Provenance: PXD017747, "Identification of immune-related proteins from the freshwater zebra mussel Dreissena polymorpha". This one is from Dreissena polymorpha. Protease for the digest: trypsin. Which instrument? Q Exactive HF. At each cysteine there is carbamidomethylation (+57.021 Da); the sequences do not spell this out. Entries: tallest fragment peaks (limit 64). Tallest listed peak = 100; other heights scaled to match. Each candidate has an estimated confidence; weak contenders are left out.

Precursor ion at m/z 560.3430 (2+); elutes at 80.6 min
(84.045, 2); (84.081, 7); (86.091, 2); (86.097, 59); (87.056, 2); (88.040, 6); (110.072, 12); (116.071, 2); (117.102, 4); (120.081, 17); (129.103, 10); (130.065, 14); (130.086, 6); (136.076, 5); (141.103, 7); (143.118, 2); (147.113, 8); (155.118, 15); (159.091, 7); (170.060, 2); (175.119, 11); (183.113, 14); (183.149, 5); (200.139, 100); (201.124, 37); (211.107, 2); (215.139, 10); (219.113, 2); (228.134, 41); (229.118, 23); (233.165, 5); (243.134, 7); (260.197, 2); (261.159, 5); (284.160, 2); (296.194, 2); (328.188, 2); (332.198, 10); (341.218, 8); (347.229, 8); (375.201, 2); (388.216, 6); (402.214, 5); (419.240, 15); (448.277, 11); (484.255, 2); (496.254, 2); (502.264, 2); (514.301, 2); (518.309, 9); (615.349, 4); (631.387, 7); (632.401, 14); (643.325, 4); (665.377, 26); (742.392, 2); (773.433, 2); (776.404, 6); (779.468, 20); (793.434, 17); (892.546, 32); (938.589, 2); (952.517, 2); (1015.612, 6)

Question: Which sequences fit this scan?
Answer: NILFALTSIK
ID confidence: near certain

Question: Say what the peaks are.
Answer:
mz,ion
200.139,a2
86.097,L/I immonium
228.134,b2
201.124,internal-SI
892.546,y8
779.468,y7
120.081,F immonium
632.401,y6
183.113,internal-SI-H2O
448.277,y4
332.198,internal-LFA
215.139,internal-LT
129.103,y1-H2O
341.218,b3
147.113,y1
347.229,y3
84.081,K-NH3 immonium
130.086,y1-NH3
261.159,internal-LF
233.165,internal-LF-CO
87.056,a1
219.113,internal-FA
260.197,y2
211.107,b2-NH3
Another precursor seems to contribute: DIVQFVPFR, 2+, precursor 560.81. Ions: y1 175.119, b2 229.118, b3 328.188, y3 419.240, y4 518.309, y5 665.377, y6 793.434